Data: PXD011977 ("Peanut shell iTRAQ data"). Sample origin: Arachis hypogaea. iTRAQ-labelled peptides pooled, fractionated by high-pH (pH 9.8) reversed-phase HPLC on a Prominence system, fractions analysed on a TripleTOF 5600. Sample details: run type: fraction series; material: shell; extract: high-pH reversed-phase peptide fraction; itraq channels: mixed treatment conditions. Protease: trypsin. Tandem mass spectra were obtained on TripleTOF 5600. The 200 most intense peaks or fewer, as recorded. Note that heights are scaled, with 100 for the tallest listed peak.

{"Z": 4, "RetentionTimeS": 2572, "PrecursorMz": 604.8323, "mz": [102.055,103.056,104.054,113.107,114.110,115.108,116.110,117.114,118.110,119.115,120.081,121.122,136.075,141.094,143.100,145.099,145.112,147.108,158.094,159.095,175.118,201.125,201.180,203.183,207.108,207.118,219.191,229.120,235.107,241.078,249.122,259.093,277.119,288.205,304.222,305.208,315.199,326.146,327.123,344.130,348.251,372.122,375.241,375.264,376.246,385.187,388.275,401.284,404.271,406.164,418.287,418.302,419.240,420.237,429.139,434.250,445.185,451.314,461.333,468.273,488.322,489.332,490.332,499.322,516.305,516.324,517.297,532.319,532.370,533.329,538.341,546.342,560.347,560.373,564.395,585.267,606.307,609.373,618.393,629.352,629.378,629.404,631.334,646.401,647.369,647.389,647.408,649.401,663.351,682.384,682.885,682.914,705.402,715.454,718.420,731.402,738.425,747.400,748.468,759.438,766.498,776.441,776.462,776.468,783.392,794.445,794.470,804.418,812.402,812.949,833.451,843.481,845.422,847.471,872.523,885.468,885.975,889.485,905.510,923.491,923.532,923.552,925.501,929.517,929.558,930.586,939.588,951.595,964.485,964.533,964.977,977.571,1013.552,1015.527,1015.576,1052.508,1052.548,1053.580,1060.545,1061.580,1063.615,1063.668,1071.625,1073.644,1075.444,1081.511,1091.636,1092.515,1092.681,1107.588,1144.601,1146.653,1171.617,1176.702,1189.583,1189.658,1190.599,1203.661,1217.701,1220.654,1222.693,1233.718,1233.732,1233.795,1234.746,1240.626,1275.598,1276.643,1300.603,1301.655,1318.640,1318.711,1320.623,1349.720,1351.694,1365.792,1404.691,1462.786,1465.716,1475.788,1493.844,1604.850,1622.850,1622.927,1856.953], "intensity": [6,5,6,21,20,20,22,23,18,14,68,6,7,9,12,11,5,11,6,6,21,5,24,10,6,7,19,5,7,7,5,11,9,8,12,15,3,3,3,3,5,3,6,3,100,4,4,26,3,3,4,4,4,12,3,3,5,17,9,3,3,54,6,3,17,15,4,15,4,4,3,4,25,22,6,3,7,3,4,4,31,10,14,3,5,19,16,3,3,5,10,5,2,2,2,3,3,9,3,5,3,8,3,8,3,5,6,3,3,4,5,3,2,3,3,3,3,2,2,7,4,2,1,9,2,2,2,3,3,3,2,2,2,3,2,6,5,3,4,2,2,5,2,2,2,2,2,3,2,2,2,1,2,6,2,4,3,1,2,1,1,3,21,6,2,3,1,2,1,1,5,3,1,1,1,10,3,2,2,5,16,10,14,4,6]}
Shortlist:
1) (itraq8)-AIASFEEMGIK(itraq8)DDLLR (confidence 99%)
Modified residues: an iTRAQ 8-plex tag on the N-terminus and an iTRAQ 8-plex tag on K11
Molecular formula: C93[13C]14H178N26[15N]2O32S
Monoisotopic mass: 2415.3293 Da
Explained intensity: 48%
Bonds covered: 15 of 15
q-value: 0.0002
Peaks accounted for: Imm-E 102.055 | Imm-M 104.054 | tag reporter 113.107 | tag reporter 114.110 | tag reporter 115.108 | tag reporter 116.110 | tag reporter 117.114 | tag reporter 118.110 | tag reporter 119.115 | tag reporter 121.122 | y1-NH3 158.094 | y1 175.118 | internal SF 235.107 | y2 288.205 | tag ion 305.208 | a1 348.251 | b1 376.246 | y3 401.284 | a2 461.333 | b2 489.332 | b2 isotope 490.332 | y4 516.305 | y6(2+) 532.319 | a3 532.370 | b3 560.373 | b4-H2O 629.404 | y5 631.334 | b4 647.408 | y9(2+) 682.885 | y10-H2O(2+) 738.425 | y10(2+) 747.400 | internal IK(itraq8)DD 776.441 | b5-H2O 776.468 | b5 794.470 | y12(2+) 885.468 | y12(2+) isotope 885.975 | b6-H2O 905.510 | b6 923.532 | y14(2+) 964.485 | b7 1052.548 | y6 1063.615 | y7 1176.702 | y8 1233.732 | y8 isotope 1234.746 | b9 1240.626 | y10-H2O 1475.788 | y10 1493.844 | y11-H2O 1604.850 | y11 1622.850 | y13 1856.953